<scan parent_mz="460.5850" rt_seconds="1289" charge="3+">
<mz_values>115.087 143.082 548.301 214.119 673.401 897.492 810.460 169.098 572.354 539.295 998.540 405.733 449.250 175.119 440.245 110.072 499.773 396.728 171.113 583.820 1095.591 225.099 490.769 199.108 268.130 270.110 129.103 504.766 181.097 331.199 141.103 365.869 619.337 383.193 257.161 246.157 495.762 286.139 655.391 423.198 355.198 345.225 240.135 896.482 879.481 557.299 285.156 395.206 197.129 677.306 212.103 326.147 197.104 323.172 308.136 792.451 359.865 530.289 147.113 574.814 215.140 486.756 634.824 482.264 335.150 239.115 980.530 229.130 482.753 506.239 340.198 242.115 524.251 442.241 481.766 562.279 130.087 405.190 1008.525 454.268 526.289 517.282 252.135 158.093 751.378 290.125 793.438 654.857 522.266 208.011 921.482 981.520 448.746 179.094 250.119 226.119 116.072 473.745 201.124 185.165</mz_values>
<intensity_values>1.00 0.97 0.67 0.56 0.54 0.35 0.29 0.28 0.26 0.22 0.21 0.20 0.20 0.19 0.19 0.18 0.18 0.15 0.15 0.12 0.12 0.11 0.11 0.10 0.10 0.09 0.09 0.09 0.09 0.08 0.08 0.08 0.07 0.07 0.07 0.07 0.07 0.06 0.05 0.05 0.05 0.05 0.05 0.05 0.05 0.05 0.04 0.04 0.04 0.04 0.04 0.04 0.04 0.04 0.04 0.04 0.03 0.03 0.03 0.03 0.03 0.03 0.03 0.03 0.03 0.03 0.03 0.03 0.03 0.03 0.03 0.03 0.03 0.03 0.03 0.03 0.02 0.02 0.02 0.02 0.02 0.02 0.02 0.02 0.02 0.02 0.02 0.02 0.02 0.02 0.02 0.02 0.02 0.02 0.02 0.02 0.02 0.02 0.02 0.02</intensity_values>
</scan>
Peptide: AAAAPTSHTLNVAR, probability 0.99
Chemical formula: C58H98N20O19; Calculated mass: 1378.7317 Da; Intensity explained: 84%; Bonds covered: 13 of 13; Taxon: Gibberella zeae; Order not shown by the fragments: none
Assigned peaks: 115.087 -> a2, 143.082 -> b2, 548.301 -> y10(2+), 214.119 -> b3, 673.401 -> y6, 897.492 -> y8, 810.460 -> y7, 169.098 -> int AP, 572.354 -> y5, 539.295 -> y10-H2O(2+), 998.540 -> y9, 405.733 -> y7(2+), 449.250 -> y8(2+), 175.119 -> y1, 440.245 -> y8-H2O(2+), 110.072 -> Imm-H, 499.773 -> y9(2+), 396.728 -> y7-H2O(2+), 171.113 -> int VA, 583.820 -> y11(2+), 1095.591 -> y10, 225.099 -> int SH, 490.769 -> y9-H2O(2+), 199.108 -> int PT, 268.130 -> int PTS-H2O, 181.097 -> int PT-H2O, 141.103 -> int AP-CO, 619.337 -> y12(2+), 257.161 -> a4, 246.157 -> y2, 286.139 -> int PTS, 655.391 -> y6-H2O, 423.198 -> int PTSH, 345.225 -> y3, 240.135 -> int AAP, 879.481 -> y8-H2O, 285.156 -> b4, 197.129 -> int TL-H2O, 326.147 -> int TSH, 197.104 -> int SH-CO, 308.136 -> int TSH-H2O, 792.451 -> y7-H2O, 574.814 -> y11-H2O(2+), 215.140 -> int TL, 239.115 -> int HT, 980.530 -> y9-H2O, 229.130 -> y2-NH3, 524.251 -> int PTSHT, 442.241 -> y4-NH3, 158.093 -> y1-NH3, 793.438 -> y7-NH3, 654.857 -> y13(2+), 921.482 -> b10, 981.520 -> y9-NH3

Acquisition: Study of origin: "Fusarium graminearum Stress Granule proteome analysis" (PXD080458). The sample was obtained from Fusarium graminearum. The sample: extract: stress granule-enriched fraction. Enzyme used for proteolysis: trypsin. The instrument used was Q Exactive.